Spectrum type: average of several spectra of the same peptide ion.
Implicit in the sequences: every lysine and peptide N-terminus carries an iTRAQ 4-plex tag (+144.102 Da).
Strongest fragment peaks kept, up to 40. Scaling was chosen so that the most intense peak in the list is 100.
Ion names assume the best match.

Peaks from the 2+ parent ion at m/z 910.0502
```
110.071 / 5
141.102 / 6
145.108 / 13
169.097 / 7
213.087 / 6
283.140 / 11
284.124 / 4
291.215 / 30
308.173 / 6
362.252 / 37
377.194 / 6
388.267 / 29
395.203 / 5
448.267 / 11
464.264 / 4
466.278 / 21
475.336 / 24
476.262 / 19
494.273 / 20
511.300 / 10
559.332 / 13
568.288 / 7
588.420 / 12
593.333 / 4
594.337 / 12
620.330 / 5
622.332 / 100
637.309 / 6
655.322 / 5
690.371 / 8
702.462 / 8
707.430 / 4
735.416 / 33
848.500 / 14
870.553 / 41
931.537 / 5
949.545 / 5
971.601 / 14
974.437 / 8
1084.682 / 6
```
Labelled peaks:
- b4, 622.332
- y7, 870.553
- y2, 362.252
- b5, 735.416
- y1, 291.215
- y3, 475.336
- a3, 466.278
- b3, 494.273
- b3-H2O, 476.262
- b6, 848.500
- y8, 971.601
- intact tag, 145.108
- y4, 588.420
- a4, 594.337
- internal PAN, 283.140
- y5, 702.462
- internal PA, 169.097
- b1, 308.173
- b2-H2O, 377.194
- internal PA-CO, 141.102
- y9, 1084.682
- b2, 395.203
- b7, 949.545
- b7-H2O, 931.537
- a5, 707.430
First choice: YSVQLLTPANLLAK - almost certain
PTMs: only the fixed ones; Monoisotopic mass: 1818.0859 Da; Share of listed intensity explained: 79%; Bonds covered: 12 of 13

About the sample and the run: In terms of species, the sample is from Plasmodium falciparum. Fragmentation was carried out by HCD.